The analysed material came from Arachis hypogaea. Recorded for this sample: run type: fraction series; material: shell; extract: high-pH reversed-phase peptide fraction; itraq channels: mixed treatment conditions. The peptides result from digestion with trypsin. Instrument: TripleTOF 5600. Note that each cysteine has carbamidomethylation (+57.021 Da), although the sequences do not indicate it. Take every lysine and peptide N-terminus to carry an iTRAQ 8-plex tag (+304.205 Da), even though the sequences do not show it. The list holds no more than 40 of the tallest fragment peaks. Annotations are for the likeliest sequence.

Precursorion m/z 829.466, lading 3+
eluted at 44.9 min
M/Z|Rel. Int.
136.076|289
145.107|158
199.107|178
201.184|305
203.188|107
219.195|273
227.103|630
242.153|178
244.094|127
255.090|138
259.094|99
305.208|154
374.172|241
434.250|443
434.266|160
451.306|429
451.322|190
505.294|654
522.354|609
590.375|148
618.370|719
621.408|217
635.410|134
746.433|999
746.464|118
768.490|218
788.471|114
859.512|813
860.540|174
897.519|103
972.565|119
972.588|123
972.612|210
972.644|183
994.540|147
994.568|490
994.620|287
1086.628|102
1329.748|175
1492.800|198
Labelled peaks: 746.43 (b4), 859.51 (b5), 618.37 (b3), 505.29 (b2), 227.10 (internal PE), 522.35 (y2), 994.57 (y6), 434.25 (b1), 136.08 (immonium Y), 374.17 (internal PEF), 768.49 (y4), 972.61 (b6), 1492.80 (b10), 451.32 (y1), 199.11 (internal PE-CO), 1329.75 (b9), 590.38 (a3), 244.09 (internal QD), 897.52 (y5)
Best hit: EALQLLQDNYPEFVAK, 99%
Molecular formula: C100[13C]14H180N26[15N]2O33
Monoisotopic mass: 2485.3678 Da
Share of listed intensity explained: 67%
Cleavages seen: 12 of 15
Protein: Patellin-3 (Ahy_A03g012295, A0A445DT01)
Species: Arachis hypogaea
Neutral mass: 2485.376 Da